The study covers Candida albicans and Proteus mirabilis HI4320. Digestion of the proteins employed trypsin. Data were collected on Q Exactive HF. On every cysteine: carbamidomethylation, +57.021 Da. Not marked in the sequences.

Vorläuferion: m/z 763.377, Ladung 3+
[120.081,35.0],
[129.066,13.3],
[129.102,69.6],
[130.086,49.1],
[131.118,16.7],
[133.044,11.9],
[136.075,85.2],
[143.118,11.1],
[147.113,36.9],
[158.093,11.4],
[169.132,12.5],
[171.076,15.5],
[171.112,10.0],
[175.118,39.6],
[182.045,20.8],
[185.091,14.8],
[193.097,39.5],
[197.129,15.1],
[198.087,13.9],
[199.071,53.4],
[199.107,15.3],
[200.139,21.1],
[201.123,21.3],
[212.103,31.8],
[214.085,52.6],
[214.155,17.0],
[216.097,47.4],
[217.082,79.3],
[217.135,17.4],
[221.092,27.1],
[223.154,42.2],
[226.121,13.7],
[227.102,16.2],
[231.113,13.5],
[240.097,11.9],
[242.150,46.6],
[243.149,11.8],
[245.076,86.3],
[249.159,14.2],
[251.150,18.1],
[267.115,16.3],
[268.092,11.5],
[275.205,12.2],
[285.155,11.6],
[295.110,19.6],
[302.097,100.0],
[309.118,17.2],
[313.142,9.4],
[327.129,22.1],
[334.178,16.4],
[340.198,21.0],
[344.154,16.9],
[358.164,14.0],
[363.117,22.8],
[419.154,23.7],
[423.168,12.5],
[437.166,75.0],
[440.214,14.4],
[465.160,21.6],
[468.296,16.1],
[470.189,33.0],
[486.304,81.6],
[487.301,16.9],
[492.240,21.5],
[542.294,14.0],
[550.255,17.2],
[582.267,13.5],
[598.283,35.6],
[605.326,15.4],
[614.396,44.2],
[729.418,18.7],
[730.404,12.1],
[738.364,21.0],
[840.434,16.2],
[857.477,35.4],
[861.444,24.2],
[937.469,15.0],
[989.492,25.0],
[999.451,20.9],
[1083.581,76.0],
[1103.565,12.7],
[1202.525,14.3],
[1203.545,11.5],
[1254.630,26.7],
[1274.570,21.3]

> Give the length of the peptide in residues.
Peptide length = 21 residues.

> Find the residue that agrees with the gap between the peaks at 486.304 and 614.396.
They sit 128.092 apart, and that matches lysine (K) (residue mass 128.095).

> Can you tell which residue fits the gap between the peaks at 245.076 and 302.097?
The match is glycine (G): gap 57.021, residue mass 57.021.

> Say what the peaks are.
y1 +K at 147.11 | y2 +K at 275.21 | y4 +PN at 486.30 | y5 +K at 614.40 | y6 +D at 729.42 | y8 +GA at 857.48 | y10 +PE at 1083.58 | y10²⁺ at 542.29 | y12 +GN at 1254.63 | b2 +N[Deamidated]E at 245.08 | b3 +G at 302.10 | b4 +Y at 465.16 | y1-H2O at 129.10 | y1-NH3 at 130.09 | a2 at 217.08 | a4 at 437.17 | int(LGN) at 285.16 | int(GYL) at 334.18 | int(KPN) at 340.20 | int(QSQ) at 344.15 | int(PEGAD) at 470.19 | int(YLQS) at 492.24 | int(PEGADK) at 598.28 | Y immonium at 136.08

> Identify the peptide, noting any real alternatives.
N[Deamidated]EGYLQSQLGNPEGADKPNKK
Reliability: high
Other possibilities: n/a

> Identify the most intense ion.
Ion b3 is the peak at m/z 302.097: the first 3 residues (NEG), charge 1+.

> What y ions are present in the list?
y1, y2, y4, y5, y6, y8, y10 and y12.

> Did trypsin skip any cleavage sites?
The chain stayed uncut after K20, which makes 1.